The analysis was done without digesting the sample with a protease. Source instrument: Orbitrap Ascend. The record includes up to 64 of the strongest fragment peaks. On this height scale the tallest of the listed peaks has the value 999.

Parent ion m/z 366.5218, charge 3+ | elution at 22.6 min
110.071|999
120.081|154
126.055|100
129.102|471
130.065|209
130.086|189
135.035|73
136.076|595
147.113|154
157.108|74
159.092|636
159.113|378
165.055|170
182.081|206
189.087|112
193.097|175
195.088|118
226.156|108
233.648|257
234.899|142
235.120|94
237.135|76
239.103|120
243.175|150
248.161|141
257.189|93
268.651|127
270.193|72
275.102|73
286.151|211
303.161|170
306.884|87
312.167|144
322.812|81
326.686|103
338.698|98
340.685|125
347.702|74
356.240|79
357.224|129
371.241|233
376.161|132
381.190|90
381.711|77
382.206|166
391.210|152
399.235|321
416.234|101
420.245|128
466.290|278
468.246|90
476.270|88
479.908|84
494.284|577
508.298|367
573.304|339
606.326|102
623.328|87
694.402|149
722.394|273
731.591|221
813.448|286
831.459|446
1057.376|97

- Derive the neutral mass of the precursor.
  1096.544 Da. Working: subtract the proton mass 1.00728 from the m/z, then multiply by 3.

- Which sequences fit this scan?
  {"RELHSVHGY": "99%"}

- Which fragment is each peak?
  {"immonium H": 110.071, "immonium Y": 136.076, "y1": 182.081, "y2": 239.103, "b4^2+": 268.651, "b2": 286.151, "b5-H2O^2+": 303.161, "b5^2+": 312.167, "a3": 371.241, "y3": 376.161, "internal-SVHG": 381.190, "b3-NH3": 382.206, "b3": 399.235, "b5": 623.328, "a6": 694.402, "b6": 722.394}

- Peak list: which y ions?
  y1, y2 and y3.

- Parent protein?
  RAD50-interacting protein 1 (RINT1, Q6NUQ1), residues 410 to 418.

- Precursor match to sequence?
  Theoretical m/z 366.5211; mass error +2.0 ppm.